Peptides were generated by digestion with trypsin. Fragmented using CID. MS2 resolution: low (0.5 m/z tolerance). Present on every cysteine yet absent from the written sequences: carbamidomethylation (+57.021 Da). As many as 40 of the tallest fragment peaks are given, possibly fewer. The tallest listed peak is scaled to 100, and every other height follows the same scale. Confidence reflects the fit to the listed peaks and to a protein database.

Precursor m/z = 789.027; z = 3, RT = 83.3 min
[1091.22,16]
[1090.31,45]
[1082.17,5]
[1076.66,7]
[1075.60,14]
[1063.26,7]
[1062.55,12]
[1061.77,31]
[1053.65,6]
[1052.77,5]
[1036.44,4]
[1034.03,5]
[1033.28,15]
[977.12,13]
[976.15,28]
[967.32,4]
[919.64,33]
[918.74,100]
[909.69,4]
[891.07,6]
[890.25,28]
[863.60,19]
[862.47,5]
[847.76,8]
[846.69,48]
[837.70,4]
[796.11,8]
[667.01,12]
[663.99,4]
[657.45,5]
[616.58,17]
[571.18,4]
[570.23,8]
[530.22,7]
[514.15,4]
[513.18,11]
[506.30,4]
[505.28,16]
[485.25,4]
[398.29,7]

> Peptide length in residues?
Peptide length = 22 residues.

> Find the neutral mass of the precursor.
2364.059 Da, i.e. (m/z − 1.00728) × 3.

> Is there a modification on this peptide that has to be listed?
Negative.

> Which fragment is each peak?
mz,ion
505.28,y4
863.60,y8
1075.60,y10
616.58,y11^2+
667.01,y12^2+
796.11,y14^2+
846.69,y15^2+
890.25,y16^2+
918.74,y17^2+
976.15,y18^2+
1061.77,y20^2+
1090.31,y21^2+
530.22,b5
1036.44,b20^2+
513.18,b5-17
570.23,b6-17
1033.28,y19^2+ or b10
506.30,y4 13C
514.15,b5-17 13C
1076.66,y10 13C

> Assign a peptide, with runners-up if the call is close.
WGGNDGSTEETRPDSVTAPNFK
Conf.: 0.99
Alternative assignments: none found

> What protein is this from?
Lipoprotein (Bd1248, Q6MNK3, Bdellovibrio bacteriovorus), residues 181 to 202.

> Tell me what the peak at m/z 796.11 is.
What appears at m/z 796.11 is y14^2+, namely the last 14 residues (EETRPDSVTAPNFK), charge 2+.

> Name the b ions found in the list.
b5 and b20.